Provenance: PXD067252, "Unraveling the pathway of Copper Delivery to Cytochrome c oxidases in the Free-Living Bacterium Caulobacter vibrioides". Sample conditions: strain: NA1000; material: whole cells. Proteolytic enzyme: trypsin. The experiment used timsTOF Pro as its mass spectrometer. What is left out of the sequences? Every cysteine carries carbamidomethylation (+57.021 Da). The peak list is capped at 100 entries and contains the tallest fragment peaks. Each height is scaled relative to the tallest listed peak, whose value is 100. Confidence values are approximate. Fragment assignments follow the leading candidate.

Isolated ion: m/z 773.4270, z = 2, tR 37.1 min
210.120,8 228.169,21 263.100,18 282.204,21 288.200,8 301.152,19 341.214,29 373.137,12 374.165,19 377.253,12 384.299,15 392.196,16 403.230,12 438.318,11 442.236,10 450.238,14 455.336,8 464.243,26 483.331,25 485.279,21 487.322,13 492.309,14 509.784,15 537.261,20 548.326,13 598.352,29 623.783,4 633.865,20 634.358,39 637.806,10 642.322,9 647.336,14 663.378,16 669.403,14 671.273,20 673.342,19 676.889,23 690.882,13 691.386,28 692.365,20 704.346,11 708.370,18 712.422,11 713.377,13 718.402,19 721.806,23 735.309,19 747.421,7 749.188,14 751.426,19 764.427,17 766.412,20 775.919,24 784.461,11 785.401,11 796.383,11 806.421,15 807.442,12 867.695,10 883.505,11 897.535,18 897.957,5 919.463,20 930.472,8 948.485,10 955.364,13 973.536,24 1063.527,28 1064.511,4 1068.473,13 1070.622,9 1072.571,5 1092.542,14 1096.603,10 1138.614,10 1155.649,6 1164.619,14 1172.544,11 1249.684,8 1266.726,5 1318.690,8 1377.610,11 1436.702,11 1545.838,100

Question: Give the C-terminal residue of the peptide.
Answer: The residue is phenylalanine (F).

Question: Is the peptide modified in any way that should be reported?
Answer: Negative.

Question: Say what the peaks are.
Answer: 450.238 y4 | 806.421 y7 | 948.485 y9 | 1063.527 y10 | 1318.690 y13 | 228.169 b2 | 483.331 b5 | 598.352 b6 | 669.403 b7 | 1096.603 b11 | 1266.726 b13 | 633.865 b13++ | 690.882 b14++ | 263.100 y2-NH3 | 930.472 y9-H2O | 1249.684 b13-NH3 | 455.336 a5 | 764.427 precursor-H2O++ | 1545.838 precursor

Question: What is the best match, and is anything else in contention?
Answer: VKALADAAREAGLNF [0.99]

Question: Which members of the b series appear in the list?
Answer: b2, b5, b6, b7, b11, b13 and b14.

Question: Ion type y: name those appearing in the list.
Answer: y4, y7, y9, y10 and y13.

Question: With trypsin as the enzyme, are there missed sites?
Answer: The missed-cleavage count is 2, with no cut after K2 and R9.

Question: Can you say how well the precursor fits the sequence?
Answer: m/z calculated: 773.4228. Resulting error: +5.4 ppm.